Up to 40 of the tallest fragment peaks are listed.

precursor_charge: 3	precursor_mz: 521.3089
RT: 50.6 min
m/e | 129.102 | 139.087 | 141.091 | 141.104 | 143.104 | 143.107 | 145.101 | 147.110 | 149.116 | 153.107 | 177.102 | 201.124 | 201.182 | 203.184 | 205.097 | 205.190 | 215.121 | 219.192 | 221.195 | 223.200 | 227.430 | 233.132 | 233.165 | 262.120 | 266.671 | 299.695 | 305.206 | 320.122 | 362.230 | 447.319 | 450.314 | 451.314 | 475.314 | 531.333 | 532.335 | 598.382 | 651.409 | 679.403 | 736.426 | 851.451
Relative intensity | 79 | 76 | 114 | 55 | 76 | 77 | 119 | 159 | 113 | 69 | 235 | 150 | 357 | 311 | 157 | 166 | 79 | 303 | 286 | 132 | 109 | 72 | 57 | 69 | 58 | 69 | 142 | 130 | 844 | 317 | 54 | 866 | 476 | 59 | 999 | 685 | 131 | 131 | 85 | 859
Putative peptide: (+304.21)-GIGFGDIFK(+304.21)
Conf.: confident, 99%
Runners-up: nothing close
Modifications: an iTRAQ 8-plex tag on the N-terminus and an iTRAQ 8-plex tag on K9; Intensity explained: 64%; Cleavages seen: 8 of 8; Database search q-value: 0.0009
Annotated peaks:
| m/z | ion |
|---|---|
| 177.102 | int GF-CO |
| 205.097 | int GF |
| 299.695 | y2 2+ |
| 320.122 | int FGD |
| 362.230 | b1 |
| 447.319 | a2 |
| 451.314 | y1 |
| 475.314 | b2 |
| 532.335 | b3 |
| 598.382 | y2 |
| 651.409 | a4 |
| 679.403 | b4 |
| 736.426 | b5 |
| 851.451 | b6 |

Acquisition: This one is from Capra hircus. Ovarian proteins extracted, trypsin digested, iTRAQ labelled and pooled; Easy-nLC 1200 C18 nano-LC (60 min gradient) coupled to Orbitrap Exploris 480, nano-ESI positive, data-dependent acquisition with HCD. Recorded for this sample: strain: Anhui white goat; material: ovary; itraq mix: prepubertal and pubertal ovaries. Peptides were generated by digestion with trypsin.